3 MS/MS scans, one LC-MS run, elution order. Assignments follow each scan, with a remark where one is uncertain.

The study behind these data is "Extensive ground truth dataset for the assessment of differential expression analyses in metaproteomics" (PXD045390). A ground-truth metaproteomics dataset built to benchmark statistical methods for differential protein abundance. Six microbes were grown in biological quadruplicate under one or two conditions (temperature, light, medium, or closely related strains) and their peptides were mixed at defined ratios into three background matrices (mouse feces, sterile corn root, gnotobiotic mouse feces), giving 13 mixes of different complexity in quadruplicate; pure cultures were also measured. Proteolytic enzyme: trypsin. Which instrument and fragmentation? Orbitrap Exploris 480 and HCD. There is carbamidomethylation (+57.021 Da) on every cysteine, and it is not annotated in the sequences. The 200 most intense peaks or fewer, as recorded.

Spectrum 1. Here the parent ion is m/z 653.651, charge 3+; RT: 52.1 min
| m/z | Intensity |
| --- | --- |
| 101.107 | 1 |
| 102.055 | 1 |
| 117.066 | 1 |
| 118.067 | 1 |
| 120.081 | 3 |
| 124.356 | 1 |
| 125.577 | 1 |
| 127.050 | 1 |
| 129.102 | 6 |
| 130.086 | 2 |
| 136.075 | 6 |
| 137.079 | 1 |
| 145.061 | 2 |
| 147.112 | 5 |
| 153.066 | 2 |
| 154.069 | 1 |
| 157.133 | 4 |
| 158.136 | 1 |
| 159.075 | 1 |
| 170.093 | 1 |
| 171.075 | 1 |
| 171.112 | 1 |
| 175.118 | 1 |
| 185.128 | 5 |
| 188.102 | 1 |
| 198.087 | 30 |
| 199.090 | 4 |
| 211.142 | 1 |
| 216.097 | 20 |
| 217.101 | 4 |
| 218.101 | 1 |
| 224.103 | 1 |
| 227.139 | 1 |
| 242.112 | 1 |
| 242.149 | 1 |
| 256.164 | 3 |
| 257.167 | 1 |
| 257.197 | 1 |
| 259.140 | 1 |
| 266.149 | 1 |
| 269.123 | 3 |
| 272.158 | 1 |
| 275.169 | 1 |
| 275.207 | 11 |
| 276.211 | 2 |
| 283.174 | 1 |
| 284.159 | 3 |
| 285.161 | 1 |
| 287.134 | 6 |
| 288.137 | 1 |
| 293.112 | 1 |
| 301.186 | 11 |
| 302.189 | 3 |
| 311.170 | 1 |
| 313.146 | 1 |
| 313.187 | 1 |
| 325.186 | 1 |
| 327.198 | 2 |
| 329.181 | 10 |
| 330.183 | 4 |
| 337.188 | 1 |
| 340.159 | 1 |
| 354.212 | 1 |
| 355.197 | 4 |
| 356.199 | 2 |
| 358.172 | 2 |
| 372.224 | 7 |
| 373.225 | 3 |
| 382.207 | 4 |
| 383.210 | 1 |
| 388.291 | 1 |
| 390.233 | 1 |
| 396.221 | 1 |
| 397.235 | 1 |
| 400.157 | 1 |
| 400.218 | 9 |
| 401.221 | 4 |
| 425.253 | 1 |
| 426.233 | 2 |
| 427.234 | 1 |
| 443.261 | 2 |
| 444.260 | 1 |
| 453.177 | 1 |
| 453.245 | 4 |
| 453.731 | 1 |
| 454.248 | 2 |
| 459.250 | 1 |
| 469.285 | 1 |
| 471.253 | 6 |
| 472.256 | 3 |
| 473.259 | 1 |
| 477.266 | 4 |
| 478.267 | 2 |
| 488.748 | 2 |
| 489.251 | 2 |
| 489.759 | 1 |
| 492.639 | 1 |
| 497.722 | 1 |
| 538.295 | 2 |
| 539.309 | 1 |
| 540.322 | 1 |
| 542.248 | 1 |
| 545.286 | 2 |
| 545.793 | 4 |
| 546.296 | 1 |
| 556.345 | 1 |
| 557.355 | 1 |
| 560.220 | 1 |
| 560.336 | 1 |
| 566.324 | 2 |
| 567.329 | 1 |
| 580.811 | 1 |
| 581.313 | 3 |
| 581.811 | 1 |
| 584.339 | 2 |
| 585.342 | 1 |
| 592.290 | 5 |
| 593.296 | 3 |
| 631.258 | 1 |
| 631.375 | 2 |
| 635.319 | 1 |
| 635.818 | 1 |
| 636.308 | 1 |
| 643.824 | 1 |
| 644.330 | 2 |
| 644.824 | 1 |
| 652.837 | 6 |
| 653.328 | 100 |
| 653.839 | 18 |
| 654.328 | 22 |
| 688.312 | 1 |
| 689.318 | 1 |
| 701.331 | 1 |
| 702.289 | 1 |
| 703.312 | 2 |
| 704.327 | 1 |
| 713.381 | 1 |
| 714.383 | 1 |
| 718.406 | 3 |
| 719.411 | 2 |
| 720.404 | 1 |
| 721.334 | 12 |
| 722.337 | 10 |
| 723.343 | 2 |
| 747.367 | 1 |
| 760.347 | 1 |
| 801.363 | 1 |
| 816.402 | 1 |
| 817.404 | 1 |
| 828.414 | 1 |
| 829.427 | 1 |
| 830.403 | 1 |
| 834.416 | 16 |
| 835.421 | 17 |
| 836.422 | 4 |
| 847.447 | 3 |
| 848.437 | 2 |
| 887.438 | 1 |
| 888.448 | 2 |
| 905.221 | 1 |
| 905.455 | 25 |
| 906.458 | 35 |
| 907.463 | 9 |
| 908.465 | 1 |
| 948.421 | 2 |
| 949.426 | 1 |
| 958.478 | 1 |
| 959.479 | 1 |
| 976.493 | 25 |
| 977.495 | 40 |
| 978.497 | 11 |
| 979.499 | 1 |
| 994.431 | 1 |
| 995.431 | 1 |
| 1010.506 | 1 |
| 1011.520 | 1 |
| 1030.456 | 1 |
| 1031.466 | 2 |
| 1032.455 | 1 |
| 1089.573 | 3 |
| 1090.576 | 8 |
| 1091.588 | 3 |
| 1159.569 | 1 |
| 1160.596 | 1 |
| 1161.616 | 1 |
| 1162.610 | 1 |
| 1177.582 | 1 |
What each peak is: y1 +K 147.11, y2 +K 275.21, y3 +L 388.29, y5 +GD 560.34, y6 +A 631.38, y7 +S 718.41, y8 +E 847.45, y9 +Y 1010.51, y12(2+) +DEF 701.33, b7 801.36, b8 +F 948.42, y1-18 129.10, y1-17 130.09, y2-18 257.20, y5-17(2+) 272.16, a2 171.11, K immonium 101.11, E immonium 102.06, F immonium 120.08, Y immonium 136.08, Y immonium iso1 137.08, y2 iso1 276.21, y7 iso1 719.41, b8 iso1 949.43
Proposed peptides:
* TPEKTDEFYESAGDLKK isolated at M+1 (strong, 90%)
Formula: C86H132N20O32
Order taken from the database: T1-T5, D6-E7, G13-D14

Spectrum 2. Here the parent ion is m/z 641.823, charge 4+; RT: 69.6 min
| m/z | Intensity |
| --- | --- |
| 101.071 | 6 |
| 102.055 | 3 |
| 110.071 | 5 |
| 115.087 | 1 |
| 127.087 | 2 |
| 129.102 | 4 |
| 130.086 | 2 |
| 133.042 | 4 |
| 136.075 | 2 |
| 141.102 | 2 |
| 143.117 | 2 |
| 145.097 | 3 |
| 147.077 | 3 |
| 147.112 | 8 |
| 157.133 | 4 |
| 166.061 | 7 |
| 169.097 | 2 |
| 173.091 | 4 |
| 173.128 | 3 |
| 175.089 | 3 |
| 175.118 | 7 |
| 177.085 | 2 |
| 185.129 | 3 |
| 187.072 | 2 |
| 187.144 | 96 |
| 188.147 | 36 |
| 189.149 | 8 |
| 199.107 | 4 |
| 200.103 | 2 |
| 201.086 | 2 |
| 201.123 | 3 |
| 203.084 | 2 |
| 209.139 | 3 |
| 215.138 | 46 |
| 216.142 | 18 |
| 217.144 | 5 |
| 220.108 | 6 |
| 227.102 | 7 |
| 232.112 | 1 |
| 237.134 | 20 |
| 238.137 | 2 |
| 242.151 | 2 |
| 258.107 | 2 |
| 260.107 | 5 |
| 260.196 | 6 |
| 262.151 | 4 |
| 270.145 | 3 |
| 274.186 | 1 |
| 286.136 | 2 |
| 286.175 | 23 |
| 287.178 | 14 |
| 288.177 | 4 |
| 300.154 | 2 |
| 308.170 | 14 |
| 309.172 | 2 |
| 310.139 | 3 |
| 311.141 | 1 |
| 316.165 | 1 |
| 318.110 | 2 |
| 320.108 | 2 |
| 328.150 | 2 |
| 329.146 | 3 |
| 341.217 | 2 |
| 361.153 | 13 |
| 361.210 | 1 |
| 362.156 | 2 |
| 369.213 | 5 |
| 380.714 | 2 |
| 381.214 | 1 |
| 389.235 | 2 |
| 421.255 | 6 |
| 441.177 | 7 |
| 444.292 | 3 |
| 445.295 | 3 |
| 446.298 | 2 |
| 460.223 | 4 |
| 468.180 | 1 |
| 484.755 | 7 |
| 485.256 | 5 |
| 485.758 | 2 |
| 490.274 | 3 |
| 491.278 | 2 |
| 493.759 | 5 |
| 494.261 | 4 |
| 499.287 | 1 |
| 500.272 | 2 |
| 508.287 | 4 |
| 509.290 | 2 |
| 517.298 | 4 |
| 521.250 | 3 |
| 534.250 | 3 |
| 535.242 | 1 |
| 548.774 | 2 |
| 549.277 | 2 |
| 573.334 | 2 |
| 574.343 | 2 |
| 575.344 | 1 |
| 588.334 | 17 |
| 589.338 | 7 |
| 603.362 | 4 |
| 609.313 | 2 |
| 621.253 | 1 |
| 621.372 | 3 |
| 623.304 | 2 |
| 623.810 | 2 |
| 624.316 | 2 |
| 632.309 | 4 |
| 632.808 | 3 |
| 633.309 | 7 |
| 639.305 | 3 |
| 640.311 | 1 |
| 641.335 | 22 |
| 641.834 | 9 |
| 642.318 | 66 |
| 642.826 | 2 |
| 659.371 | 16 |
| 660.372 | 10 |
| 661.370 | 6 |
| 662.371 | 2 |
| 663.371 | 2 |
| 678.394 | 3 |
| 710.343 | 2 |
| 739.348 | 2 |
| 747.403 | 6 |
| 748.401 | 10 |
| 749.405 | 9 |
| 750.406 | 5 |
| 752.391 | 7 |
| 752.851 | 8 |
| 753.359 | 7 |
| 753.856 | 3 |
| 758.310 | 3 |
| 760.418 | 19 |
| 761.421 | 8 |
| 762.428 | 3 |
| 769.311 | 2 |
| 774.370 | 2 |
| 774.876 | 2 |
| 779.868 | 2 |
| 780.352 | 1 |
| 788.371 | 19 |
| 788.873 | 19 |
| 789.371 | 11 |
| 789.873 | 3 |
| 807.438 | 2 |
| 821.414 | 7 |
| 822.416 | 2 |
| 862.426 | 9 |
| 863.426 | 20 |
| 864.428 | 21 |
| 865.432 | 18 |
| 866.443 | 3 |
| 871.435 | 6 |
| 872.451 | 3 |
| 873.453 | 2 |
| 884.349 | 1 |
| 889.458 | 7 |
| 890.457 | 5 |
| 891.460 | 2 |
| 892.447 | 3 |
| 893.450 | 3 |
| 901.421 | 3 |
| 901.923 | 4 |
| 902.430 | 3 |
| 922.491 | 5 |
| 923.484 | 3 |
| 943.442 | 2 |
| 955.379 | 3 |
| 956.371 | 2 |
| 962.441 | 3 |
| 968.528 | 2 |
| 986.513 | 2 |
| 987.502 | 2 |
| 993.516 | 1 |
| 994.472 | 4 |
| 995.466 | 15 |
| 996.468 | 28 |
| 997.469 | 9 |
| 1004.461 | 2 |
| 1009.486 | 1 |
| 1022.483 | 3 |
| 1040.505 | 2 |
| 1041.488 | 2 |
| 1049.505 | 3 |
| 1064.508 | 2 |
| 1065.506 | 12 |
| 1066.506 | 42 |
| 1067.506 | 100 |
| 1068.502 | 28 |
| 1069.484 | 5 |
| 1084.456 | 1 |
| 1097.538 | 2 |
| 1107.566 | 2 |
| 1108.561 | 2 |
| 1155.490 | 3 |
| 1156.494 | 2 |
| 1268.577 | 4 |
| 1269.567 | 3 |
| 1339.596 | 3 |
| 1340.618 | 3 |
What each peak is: y1 +K 147.11, y2 +I 260.20, y3 +E 389.24, y9 987.50, b2 +VH 237.13, b3 +A 308.17, b4 +L 421.26, b5 +S 508.29, b6 +I 621.37, b7 +G 678.39, b8 +E 807.44, b10 +N[Deamidated]S 1009.49, b11 +V 1108.56, b15(2+) 752.85, b16(2+) +A 788.37, b18(2+) +PE 901.42, y1-18 129.10, y1-17 130.09, y4-18 500.27, b5-18 490.27, b6-18 603.36, a2 209.14, E immonium 102.06, H immonium 110.07, b2 iso1 238.14, b3 iso1 309.17, b5-18 iso1 491.28, b5 iso1 509.29, b15(2+) iso1 753.36, b15(2+) iso2 753.86, b16(2+) iso1 788.87, b16(2+) iso2 789.37, b16(2+) iso3 789.87, b18(2+) iso1 901.92, b18(2+) iso2 902.43
Proposed peptides:
* VHALSIGEN[Deamidated]SVHGSDAPETAAEEIK isolated at M+2 (moderate, 80%)
* VHALSIGENSVHGSDAPETAAEEIK isolated at M+3 (very weak, 10%)
Protein match: Nucleoside diphosphate kinase (ndk, A0A1B1C568)
Taxon: Rhizobium leguminosarum

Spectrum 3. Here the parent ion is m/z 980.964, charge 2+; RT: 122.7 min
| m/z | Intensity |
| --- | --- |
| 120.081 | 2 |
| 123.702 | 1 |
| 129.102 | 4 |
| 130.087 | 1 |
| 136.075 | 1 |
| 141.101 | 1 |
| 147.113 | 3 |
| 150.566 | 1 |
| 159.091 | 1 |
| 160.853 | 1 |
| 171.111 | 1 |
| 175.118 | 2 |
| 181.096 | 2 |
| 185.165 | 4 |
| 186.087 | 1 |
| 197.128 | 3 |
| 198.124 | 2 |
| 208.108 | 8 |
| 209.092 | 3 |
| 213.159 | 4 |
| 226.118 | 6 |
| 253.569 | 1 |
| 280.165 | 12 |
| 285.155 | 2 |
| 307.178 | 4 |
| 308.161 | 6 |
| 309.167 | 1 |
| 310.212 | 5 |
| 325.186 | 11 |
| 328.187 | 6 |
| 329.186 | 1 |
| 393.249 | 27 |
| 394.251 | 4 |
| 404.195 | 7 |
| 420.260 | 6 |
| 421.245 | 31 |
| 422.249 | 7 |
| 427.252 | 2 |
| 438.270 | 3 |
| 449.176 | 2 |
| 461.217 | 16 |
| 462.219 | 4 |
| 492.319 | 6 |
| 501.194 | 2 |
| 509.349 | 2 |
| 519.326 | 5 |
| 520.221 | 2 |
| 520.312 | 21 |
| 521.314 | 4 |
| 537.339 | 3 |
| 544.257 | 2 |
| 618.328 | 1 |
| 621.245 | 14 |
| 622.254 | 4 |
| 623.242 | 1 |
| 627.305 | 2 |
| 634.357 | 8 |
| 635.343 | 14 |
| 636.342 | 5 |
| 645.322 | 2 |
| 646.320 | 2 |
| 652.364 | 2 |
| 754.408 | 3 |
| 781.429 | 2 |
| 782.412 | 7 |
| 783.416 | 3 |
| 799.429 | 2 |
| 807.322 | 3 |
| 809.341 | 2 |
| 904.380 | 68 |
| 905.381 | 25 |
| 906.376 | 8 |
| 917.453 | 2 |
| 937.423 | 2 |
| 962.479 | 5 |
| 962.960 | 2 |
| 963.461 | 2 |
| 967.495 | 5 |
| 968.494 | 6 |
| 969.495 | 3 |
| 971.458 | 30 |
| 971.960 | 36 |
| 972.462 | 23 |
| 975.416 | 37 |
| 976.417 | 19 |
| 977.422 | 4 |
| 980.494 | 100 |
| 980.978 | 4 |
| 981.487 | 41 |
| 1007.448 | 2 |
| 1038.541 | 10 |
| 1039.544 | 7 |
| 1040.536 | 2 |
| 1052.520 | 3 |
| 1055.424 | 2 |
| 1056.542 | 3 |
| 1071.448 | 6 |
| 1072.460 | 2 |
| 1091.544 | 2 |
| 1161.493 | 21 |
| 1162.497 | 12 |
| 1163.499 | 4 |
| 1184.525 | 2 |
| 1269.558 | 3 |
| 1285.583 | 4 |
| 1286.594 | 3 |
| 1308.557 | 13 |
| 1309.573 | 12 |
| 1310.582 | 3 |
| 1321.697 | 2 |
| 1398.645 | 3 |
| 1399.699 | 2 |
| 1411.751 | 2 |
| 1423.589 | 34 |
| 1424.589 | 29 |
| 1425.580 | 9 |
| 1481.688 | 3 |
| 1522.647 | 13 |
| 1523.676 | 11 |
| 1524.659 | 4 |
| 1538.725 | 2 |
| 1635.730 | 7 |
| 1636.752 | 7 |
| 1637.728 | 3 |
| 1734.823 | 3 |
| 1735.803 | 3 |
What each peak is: y1 +K 147.11, y3 +PC 404.20, y4 +G 461.22, y5 +C 621.25, y6 +W 807.32, y7 +P 904.38, y8 +A 975.42, y9 +W 1161.49, y10 +F 1308.56, y11 +D 1423.59, y12 +V 1522.65, y13 +L 1635.73, y14 +V 1734.82, b2 +QP 226.12, b3 +V 325.19, b4 +L 438.27, b5 +V 537.34, b6 +D 652.36, b7 +F 799.43, b9 +WA 1056.54, y1-18 129.10, y1-17 130.09, b2-18 208.11, b2-17 209.09, b3-18 307.18, b3-17 308.16, b4-18 420.26, b4-17 421.25, b5-18 519.33, b5-17 520.31, b6-18 634.36, b6-17 635.34, b7-18 781.43, b7-17 782.41, b8-18 967.50, b8-17 968.49, b9-18 1038.54, b12-18 1481.69, b13-18 1538.73, b14-17 1636.75, a2 198.12, precursor-18(2+) 971.46, internal VL-28 185.17, internal PV 197.13, internal VL 213.16, internal PVL 310.21, internal LVD 328.19, internal VLVD 427.25, internal DFWA 520.22, F immonium 120.08, W immonium 159.09, b3-17 iso1 309.17, b4-17 iso1 422.25, y4 iso1 462.22, b5-17 iso1 521.31, y5 iso1 622.25, b6-17 iso1 636.34, b7-17 iso1 783.42, y7 iso1 905.38, y7 iso2 906.38, b8-17 iso1 969.50, precursor-18(2+) iso1 971.96, precursor-18(2+) iso2 972.46, y8 iso1 976.42, y8 iso2 977.42, b9-18 iso1 1039.54, y9 iso1 1162.50, y9 iso2 1163.50, y11 iso1 1424.59
Proposed peptides:
* QPVLVDFWAPWCGPCK isolated at M+1 (very strong, 99%)
Formula: C92H130N22O22S2
Order taken from the database: Q1-P2, P14-C15